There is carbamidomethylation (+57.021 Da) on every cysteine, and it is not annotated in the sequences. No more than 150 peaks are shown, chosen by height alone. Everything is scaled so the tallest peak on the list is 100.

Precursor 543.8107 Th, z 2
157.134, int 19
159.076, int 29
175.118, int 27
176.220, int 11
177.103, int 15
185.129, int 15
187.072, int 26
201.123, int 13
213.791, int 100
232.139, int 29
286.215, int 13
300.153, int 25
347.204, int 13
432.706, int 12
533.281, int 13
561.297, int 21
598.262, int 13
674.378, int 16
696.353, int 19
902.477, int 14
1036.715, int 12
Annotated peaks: y1 +R = 175.118; y2 +G = 232.139; y5 +TID = 561.297; y6 +L = 674.378; y8 +DL = 902.477; b2 +IA = 185.129; b3 +D = 300.153; a2 = 157.134
Peptide call: IADLLTIDGR (99%)
PTMs: none
Chemical formula: C47H83N13O16
Calculated monoisotopic mass: 1085.6081 Da
Precursor error: -1.1 ppm
Bond coverage: 6 of 9
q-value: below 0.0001
Protein's organism: Mycobacterium tuberculosis
Measured neutral mass: 1085.607 Da
Residues the ladder does not order: I1-A2, T6-D8

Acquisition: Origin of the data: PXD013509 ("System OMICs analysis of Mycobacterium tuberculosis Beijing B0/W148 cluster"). Taxon: Mycobacterium tuberculosis. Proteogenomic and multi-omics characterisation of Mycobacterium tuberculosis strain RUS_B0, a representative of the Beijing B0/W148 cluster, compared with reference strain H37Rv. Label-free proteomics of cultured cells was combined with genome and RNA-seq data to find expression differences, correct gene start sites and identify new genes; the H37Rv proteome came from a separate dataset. Cells grown statically in Middlebrook 7H9 with OADC, bead-beating lysis, SDS/DTT, 1D SDS-PAGE, in-gel trypsin digestion (fractionated or total load), C18 cleanup; nano-LC C18 with Q Exactive HF, data-dependent top-25 HCD. Sample details: material: cells; medium: Middlebrook 7H9 with OADC; extract: whole-cell lysate, in-gel trypsin digest. Protein digestion was performed with trypsin.